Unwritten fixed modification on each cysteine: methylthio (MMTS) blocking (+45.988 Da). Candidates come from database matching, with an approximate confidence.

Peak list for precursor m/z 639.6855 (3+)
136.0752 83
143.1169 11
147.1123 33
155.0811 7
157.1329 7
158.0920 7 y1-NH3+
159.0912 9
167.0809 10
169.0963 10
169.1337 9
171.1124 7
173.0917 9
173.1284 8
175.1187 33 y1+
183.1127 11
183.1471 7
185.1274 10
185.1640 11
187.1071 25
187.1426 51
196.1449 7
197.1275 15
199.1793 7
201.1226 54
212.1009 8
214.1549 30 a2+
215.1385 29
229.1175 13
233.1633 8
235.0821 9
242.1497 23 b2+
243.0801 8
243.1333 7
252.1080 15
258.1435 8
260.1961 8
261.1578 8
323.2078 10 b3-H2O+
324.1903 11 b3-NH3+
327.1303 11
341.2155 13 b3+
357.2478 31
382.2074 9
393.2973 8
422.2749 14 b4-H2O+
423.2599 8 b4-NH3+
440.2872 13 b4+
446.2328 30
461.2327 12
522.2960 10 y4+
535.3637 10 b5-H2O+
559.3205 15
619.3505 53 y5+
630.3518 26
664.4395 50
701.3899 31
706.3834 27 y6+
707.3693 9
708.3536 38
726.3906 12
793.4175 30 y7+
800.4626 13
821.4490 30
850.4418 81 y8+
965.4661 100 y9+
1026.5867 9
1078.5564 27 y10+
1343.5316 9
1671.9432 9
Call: QIVVIGQTLDGSSPSFLR (secure)
Theoretical neutral mass: 1916.0367 Da; Precursor error: -1.1 ppm; Intensity explained: 37%; Bond coverage: 11 of 17; Protein match: Sulfite reductase [NADPH] flavoprotein component (MET10, P39692); Protein positions: 301-318; Organism: Saccharomyces cerevisiae; Order taken from the database: Q1-I2, I5-T8, S15-L17

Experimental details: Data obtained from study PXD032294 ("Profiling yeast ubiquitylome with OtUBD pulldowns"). The specimen is from Saccharomyces cerevisiae. Recorded for this sample: material: whole cell lysate, affinity pulldown eluate; medium: YPD; time: mid-exponential phase. Protein cleavage by trypsin. What were the spectra measured on? Q Exactive.